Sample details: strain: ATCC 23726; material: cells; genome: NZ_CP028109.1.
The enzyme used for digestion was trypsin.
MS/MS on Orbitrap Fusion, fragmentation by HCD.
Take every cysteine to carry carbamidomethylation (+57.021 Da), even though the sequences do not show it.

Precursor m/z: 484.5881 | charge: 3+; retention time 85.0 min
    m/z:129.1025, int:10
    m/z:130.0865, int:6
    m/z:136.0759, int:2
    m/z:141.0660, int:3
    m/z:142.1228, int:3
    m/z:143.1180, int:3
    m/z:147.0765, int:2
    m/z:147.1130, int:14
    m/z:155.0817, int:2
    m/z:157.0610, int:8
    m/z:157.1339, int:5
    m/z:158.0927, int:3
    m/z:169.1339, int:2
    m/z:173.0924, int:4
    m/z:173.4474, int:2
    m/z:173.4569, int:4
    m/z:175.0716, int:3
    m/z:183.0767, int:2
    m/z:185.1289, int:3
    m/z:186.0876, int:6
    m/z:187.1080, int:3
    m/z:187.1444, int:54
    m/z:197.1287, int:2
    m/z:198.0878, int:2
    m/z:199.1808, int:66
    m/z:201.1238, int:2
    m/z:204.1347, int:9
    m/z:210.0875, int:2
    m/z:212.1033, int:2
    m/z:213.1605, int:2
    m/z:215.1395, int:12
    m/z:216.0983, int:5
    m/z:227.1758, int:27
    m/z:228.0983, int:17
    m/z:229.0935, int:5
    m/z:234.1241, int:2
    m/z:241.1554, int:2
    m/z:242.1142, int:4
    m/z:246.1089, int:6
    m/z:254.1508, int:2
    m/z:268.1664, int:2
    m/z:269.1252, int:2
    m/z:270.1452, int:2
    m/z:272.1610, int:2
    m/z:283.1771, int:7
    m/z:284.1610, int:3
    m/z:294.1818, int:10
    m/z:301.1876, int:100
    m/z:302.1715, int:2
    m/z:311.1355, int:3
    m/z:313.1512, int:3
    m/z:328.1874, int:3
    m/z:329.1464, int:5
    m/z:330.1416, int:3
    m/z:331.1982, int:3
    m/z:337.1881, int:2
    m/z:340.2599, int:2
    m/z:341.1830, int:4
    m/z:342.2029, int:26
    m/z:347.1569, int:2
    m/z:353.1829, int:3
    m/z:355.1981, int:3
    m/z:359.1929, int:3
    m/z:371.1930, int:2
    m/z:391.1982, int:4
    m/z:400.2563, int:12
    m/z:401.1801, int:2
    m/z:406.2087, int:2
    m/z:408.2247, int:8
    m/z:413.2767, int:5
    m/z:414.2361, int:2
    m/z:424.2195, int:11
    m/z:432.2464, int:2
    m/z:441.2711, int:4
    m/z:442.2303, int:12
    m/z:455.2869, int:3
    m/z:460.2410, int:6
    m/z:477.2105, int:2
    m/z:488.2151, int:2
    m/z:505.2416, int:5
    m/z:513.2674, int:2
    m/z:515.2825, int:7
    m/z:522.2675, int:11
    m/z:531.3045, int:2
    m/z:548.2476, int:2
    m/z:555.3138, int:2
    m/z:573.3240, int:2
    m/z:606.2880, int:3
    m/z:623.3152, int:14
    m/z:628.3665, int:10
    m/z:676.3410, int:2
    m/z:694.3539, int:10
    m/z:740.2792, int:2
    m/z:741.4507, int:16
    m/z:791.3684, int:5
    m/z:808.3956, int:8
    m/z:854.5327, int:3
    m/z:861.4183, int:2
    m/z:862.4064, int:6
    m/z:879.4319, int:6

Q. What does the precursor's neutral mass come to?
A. 1450.742 Da, found by subtracting 1.00728 from the m/z and multiplying the difference by 3.

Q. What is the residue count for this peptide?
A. It has 14 residues.

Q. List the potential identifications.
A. TLSSAIANATNNFK
Assignment confidence: confident, 99%

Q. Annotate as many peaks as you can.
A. {"y1": 147.1130, "y2": 294.1818, "y3": 408.2247, "y4": 522.2675, "y5": 623.3152, "y6": 694.3539, "y7": 808.3956, "y8": 879.4319, "b2": 215.1395, "b3": 302.1715, "b5": 460.2410, "b6": 573.3240, "y1-H2O": 129.1025, "y1-NH3": 130.0865, "y3-NH3": 391.1982, "y4-NH3": 505.2416, "y5-NH3": 606.2880, "y6-H2O": 676.3410, "y7-NH3": 791.3684, "y8-H2O": 861.4183, "y8-NH3": 862.4064, "b2-H2O": 197.1287, "b3-H2O": 284.1610, "b4-H2O": 371.1930, "b5-H2O": 442.2303, "b6-H2O": 555.3138, "a2": 187.1444, "a5": 432.2464, "int SSA-H2O": 228.0983, "int SSA": 246.1089, "int SAI-H2O": 254.1508, "int SAI": 272.1610, "int TNN": 330.1416, "int LSSA": 359.1929, "int NATN": 401.1801, "int TNNF": 477.2105}

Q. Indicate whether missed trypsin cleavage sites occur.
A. The peptide contains none.

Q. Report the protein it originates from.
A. Large ribosomal subunit protein uL22 (rplV, Q8RIG0), residues 50 to 63.

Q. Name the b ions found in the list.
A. b2, b3, b5 and b6.

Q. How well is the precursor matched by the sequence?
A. The m/z should be 484.5878 in theory, so the error is +0.6 ppm.